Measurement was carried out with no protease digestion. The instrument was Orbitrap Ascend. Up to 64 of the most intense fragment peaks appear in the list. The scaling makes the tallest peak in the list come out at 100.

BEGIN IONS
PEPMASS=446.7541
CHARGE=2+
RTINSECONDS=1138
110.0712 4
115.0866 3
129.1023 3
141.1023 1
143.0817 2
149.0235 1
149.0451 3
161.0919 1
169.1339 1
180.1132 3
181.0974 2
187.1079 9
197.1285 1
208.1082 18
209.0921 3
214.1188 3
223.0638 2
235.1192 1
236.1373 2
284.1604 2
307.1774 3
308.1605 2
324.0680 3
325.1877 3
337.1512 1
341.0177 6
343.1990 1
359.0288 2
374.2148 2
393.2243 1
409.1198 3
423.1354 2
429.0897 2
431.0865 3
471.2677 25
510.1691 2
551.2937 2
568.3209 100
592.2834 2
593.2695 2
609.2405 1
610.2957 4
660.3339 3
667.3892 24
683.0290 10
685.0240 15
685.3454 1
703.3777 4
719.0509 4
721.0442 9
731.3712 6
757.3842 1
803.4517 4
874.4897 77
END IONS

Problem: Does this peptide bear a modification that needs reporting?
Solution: The answer is no.

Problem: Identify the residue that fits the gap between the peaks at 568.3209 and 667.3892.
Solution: The step is 99.0683; valine (V) has residue mass 99.0684 and matches it.

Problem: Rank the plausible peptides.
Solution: QPVPPGRAA
Confidence: very high, 99%

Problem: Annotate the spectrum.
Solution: y(2)-H2O at 143.0817, y(2) at 161.0919, int(PV-CO) at 169.1339, int(PV) at 197.1285, b(2)-H2O at 208.1082, b(2)-NH3 at 209.0921, y(5)^2 at 236.1373, b(3)-H2O at 307.1774, b(3)-NH3 at 308.1605, b(3) at 325.1877, y(4) at 374.2148, b(8)-H2O^2 at 393.2243, y(5) at 471.2677, y(6)-NH3 at 551.2937, y(6) at 568.3209, y(7) at 667.3892, b(8) at 803.4517